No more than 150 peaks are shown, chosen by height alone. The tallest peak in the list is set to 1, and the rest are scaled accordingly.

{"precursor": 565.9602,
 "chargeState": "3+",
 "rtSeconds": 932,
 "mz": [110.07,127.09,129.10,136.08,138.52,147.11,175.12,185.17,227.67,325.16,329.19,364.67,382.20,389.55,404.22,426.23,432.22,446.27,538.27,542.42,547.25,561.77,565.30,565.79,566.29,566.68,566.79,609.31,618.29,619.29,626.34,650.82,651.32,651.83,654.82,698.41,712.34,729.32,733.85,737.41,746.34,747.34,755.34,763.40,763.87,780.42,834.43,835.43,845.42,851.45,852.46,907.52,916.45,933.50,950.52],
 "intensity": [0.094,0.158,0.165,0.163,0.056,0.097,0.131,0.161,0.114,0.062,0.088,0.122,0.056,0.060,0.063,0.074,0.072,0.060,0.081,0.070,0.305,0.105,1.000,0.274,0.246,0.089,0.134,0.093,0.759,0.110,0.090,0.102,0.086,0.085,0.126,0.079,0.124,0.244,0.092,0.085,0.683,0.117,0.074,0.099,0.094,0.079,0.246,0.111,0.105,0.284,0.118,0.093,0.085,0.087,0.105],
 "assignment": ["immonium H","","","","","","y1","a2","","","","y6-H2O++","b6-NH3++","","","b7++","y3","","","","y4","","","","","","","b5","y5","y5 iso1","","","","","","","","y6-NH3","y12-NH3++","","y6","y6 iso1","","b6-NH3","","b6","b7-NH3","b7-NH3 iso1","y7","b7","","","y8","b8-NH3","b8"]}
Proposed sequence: VLQHMK(+43.01)AVQADQER
Probability: 90%
Competing matches: -
Modifications: carbamylation on K6 | Calculated monoisotopic mass: 1694.8522 Da | Share of listed intensity explained: 50% | Bonds covered: 8 of 13 | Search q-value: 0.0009 | Stretches of unproven order: V1-M5, Q12-E13

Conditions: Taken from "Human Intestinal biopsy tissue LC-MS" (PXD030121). The sample was obtained from Homo sapiens. Conditions of this sample: material: colon biopsy tissue; clinical group: severe ulcerative colitis; treatment: none (no infliximab history). Proteins were proteolysed with trypsin. Fragmentation was carried out by HCD, with Orbitrap Exploris 480 as the instrument.